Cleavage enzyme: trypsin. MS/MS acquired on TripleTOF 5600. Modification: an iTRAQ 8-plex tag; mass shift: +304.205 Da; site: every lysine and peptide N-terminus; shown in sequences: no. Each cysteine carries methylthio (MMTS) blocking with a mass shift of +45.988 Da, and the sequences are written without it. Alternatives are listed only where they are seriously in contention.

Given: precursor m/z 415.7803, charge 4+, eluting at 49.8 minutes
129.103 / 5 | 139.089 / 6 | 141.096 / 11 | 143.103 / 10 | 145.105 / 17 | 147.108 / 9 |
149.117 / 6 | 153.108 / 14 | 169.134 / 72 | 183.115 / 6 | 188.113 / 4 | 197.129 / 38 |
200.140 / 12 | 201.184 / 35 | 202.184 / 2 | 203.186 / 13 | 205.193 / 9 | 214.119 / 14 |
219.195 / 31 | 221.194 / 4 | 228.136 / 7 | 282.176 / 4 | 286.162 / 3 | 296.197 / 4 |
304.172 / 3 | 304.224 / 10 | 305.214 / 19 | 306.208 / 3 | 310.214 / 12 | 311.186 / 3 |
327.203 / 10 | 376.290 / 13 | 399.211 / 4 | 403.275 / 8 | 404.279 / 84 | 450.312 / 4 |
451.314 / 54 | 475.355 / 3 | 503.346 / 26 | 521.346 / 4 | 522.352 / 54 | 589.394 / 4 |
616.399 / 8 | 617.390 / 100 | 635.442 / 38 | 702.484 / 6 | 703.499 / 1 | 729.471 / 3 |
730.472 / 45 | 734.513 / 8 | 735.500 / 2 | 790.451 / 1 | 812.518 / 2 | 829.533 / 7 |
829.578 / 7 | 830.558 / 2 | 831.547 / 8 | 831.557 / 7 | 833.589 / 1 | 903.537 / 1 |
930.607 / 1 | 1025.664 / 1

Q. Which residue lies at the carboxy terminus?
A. Residue: lysine (K).

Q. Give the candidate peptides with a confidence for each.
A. VVNIVPVIAK (99%)

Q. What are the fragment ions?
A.
* 617.390 = b3
* 404.279 = b1
* 169.134 = internal VP-CO
* 451.314 = y1
* 522.352 = y2
* 730.472 = b4
* 635.442 = y3
* 197.129 = internal VP
* 503.346 = b2
* 214.119 = internal VN
* 376.290 = a1
* 327.203 = internal VNI
* 734.513 = y4
* 831.557 = y5
* 829.533 = b5
* 296.197 = internal VPV
* 589.394 = a3
* 475.355 = a2
* 812.518 = b5-NH3
* 1025.664 = b7

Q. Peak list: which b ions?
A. b1, b2, b3, b4, b5 and b7.